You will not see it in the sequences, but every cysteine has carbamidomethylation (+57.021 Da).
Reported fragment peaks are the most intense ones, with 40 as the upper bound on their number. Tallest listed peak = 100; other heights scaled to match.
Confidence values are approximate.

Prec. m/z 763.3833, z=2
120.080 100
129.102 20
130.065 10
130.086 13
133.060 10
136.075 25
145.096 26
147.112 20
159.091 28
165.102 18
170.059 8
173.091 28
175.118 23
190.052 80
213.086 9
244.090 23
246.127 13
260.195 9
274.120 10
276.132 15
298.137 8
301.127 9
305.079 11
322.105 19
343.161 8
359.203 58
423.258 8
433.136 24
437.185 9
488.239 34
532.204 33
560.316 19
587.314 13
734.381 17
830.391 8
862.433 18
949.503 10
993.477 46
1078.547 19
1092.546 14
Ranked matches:
  TAFQEEFIHYLK - secure, 99%
Modified residues: none
Elemental formula: C73H104N16O20
Bond coverage: 7 of 11
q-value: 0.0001
From protein: Non-SMC condensin I complex, subunit G (Ncapg, E9PWG6)
Location: 42-53
Neutral mass: 1524.752 Da
Assignments:
mz,ion
147.112,y1
260.195,y2
423.258,y3
560.316,y4
949.503,y7
1078.547,y8
173.091,b2
129.102,y1-H2O
130.086,y1-NH3
145.096,a2
120.080,immonium F
136.075,immonium Y

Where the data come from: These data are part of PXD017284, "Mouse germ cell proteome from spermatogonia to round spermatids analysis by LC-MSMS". The sample was taken from Mus musculus. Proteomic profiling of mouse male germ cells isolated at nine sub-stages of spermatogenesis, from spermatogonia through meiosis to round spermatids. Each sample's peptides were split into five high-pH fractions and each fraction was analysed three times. The sample: material: male germ cells; fraction: fraction 2. The digest was prepared with trypsin. Acquisition: HCD on Q Exactive HF.